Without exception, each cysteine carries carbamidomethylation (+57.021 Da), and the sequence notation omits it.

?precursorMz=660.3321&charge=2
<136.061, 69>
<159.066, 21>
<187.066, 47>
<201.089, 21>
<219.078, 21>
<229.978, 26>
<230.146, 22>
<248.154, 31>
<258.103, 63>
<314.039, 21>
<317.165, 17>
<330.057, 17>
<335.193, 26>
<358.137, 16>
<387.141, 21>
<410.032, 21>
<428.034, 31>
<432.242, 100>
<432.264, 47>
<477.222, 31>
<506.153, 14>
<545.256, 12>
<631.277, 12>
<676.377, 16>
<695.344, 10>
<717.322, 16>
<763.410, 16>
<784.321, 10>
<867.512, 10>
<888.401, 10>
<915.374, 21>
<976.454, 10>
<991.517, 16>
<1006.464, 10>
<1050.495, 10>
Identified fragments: 432.242 [y4] | 258.103 [b3] | 335.193 [y3] | 230.146 [y2-H2O] | 676.377 [y6] | 763.410 [y7] | 991.517 [y9] | 888.401 [b9]
Likeliest peptide: ADAAEVSMIPSTK, probability 99%
Error: +4.4 ppm
Explained intensity: 31%
Precursor neutral mass: 1318.650 Da
Residues whose order the peaks leave open: A1-A3, E5-V6, M8-I9, S11-K13

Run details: Sample source (organism): Klebsiella pneumoniae. Recorded for this sample: extract: phosphopeptide enrichment. Protease for the digest: trypsin. Acquisition was done on TripleTOF 5600.